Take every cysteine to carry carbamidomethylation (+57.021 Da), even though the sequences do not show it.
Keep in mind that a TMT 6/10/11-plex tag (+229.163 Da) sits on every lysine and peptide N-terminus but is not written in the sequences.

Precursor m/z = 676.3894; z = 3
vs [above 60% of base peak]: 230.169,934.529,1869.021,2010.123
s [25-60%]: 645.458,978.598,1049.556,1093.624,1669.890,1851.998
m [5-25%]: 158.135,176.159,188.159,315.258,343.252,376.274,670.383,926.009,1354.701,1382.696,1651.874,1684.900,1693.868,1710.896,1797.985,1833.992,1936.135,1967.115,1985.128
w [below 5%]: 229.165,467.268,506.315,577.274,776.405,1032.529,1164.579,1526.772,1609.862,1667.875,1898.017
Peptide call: IYKDDCELRK
Match confidence: 99%
Modifications: only the fixed ones
Monoisotopic mass: 2026.1490 Da
Precursor error: -1.3 ppm
Matched intensity: 55%
Cleavages seen: 7 of 9
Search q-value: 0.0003
Organism: Nematostella vectensis
Observed mass: 2026.146 Da
Order not fixed by the main ion series: C6-E7, L8-R9
Peak annotations: {"230.17": "tag ion", "315.26": "a1", "343.25": "b1", "376.27": "y1", "506.32": "b2", "645.46": "y3", "670.38": "prec-H2O+++", "934.53": "y5", "978.60": "b4", "1032.53": "y6-NH3", "1049.56": "y6", "1093.62": "b5", "1164.58": "y7", "1354.70": "a7", "1382.70": "b7", "1651.87": "b9", "1667.88": "y9-NH3", "1684.90": "y9"}

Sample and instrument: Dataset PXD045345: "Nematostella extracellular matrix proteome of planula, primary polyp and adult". Material from Nematostella vectensis was analysed. Conditions of this sample: material: decellularized mesoglea (extracellular matrix). Digest: trypsin. The instrument was Q Exactive.